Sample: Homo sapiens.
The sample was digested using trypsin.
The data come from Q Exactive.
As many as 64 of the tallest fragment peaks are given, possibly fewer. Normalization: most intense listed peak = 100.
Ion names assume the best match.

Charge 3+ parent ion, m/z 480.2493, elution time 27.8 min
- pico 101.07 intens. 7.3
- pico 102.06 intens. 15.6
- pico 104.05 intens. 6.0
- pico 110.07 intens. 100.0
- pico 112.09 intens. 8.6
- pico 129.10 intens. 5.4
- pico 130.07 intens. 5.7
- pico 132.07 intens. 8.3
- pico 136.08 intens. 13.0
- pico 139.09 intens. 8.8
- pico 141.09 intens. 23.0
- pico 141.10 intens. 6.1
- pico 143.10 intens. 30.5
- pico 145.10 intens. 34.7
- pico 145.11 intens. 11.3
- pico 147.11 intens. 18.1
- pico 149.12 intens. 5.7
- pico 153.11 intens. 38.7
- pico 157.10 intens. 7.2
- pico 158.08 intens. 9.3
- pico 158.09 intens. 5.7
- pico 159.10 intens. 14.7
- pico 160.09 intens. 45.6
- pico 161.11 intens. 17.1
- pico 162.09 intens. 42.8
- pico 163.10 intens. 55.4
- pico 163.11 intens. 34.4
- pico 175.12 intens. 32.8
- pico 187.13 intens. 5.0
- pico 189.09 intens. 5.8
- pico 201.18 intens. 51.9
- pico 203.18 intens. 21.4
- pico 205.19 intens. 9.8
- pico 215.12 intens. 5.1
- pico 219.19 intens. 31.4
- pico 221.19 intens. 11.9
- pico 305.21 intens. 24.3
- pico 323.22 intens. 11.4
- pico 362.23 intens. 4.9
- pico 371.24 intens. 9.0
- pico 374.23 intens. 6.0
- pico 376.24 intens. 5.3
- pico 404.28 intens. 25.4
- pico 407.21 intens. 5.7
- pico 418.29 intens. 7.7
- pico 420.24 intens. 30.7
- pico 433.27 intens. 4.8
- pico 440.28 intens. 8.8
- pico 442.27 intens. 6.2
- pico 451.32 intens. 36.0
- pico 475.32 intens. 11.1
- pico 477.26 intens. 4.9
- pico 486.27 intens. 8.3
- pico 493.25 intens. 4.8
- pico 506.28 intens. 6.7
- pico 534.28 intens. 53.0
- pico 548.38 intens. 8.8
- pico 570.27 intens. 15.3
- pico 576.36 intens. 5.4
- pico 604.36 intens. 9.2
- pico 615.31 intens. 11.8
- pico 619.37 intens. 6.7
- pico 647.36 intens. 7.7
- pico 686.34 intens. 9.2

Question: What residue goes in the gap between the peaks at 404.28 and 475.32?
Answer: Subtraction gives 71.04, which matches the residue mass of alanine (A) (71.04).

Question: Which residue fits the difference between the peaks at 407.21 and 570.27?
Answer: Gap 163.06: tyrosine (Y), residue mass 163.06.

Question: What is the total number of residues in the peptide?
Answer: Length: 10 residues.

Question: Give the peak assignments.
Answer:
102.06	E immonium
104.05	M immonium
110.07	H immonium
112.09	R-NH3 immonium
136.08	Y immonium
158.09	y1-NH3
175.12	y1
404.28	b1
407.21	y3
475.32	b2
570.27	y4
576.36	a3
604.36	b3

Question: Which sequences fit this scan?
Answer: {"[iTRAQ8plex]-VAEAGHYTMR": 0.98}